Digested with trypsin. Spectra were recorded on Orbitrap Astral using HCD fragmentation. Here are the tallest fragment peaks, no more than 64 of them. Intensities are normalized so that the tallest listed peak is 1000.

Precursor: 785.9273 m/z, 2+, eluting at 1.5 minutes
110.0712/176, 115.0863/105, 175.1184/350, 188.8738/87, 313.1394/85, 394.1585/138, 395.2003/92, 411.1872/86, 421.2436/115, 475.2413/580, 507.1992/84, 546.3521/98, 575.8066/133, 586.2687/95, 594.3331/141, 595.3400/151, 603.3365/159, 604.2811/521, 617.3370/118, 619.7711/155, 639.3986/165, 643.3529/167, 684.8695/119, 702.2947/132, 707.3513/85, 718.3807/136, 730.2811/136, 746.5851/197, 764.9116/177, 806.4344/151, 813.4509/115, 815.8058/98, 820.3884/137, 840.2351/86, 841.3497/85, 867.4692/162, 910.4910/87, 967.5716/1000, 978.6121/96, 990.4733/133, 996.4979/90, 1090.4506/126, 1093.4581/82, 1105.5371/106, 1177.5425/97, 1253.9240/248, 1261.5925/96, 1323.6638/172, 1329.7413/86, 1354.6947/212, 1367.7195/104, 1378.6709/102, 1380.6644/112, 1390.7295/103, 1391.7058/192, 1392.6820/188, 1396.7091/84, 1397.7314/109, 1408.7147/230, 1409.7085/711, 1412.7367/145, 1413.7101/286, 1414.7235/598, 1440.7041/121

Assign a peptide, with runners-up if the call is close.
[+304.2071]-DK[+304.2071]DEHYR 90%

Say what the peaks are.
110.0712 Imm-H; 175.1184 y1; 475.2413 y3; 586.2687 y4-H2O; 604.2811 y4; 617.3370 b5++; 967.5716 b3; 1396.7091 b6